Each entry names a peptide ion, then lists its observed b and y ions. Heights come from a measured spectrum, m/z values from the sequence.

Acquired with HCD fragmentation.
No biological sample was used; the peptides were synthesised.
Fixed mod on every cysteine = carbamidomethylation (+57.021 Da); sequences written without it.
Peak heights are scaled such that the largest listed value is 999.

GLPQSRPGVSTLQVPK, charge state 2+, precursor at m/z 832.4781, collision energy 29
147.113 155 y1
171.113 33 b2
244.166 999 y2
343.234 106 y3
597.336 30 b12++
639.357 86 b6
661.365 155 b13++
710.899 121 b14++
747.425 276 y14++
772.456 44 y7
892.500 52 b9
1025.599 73 y10
1193.664 115 b12
1321.722 229 b13
1420.791 749 b14

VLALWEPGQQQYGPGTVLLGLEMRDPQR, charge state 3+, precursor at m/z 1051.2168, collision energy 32
175.119 84 y1
213.160 161 b2
284.197 336 b3
397.281 76 b4
400.230 533 y3
551.277 22 y9++
583.360 57 b5
712.403 93 b6
802.399 30 y6
841.456 33 y15++
869.967 149 y16++
951.499 91 y17++
1015.528 111 y18++
1079.557 72 y19++
1172.097 53 y21++
1220.624 999 y22++
1285.145 210 y23++
1378.185 177 y24++
1470.245 52 y26++
1470.738 58 b13

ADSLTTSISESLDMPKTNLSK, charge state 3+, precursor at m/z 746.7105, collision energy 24
147.113 28 y1
187.071 104 b2
234.145 30 y2
274.103 202 b3
387.187 80 b4
394.237 8 y7++
459.758 25 y8++
461.272 11 y4
488.235 77 b5
573.813 11 y10++
589.283 18 b6
617.329 17 y11++
676.315 12 b7
681.850 46 y12++
725.366 268 y13++
781.908 214 y14++
787.467 66 y7
825.424 408 y15++
875.948 631 y16++
918.508 35 y8
926.472 999 y17++
983.014 127 y18++
1026.530 177 y19++
1033.535 35 y9
1084.044 38 y20++
1092.505 13 b11
1146.619 10 y10
1233.651 25 y11
1449.725 18 y13

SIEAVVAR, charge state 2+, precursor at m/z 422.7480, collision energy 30
175.119 124 y1
201.123 223 b2
222.650 12 y4++
246.156 83 y2
330.166 48 b3
345.224 145 y3
379.232 3 y7++
401.203 17 b4
444.293 152 y4
515.330 349 y5
644.373 999 y6
757.457 3 y7

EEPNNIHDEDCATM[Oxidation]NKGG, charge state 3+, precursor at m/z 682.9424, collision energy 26
133.061 83 y2
259.092 388 b2
312.145 148 y6++
375.199 203 y4
522.234 146 y5
597.239 749 b10++
623.282 352 y6
694.319 207 y7
846.341 193 y15++
854.349 308 y8
894.867 999 y16++
969.376 140 y9

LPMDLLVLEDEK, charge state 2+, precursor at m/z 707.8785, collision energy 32
147.113 167 y1
211.144 322 b2
276.155 335 y2
391.182 242 y3
457.212 598 b4
520.225 282 y4
570.296 404 b5
633.309 604 y5
651.336 999 y11++
683.380 127 b6
732.377 621 y6
782.448 126 b7
845.461 514 y7
895.532 18 b8
958.546 256 y8
1024.575 8 b9
1073.573 632 y9
1139.602 18 b10
1204.613 574 y10
1301.666 177 y11

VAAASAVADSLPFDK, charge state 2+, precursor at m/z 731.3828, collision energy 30
147.113 250 y1
171.113 488 b2
242.150 637 b3
262.140 92 y2
313.187 131 b4
400.219 102 b5
471.256 267 b6
506.261 999 y4
570.325 91 b7
706.377 166 y6
821.404 232 y7
892.441 733 y8
991.509 586 y9
1062.547 289 y10
1149.579 509 y11
1220.616 162 y12
1291.653 171 y13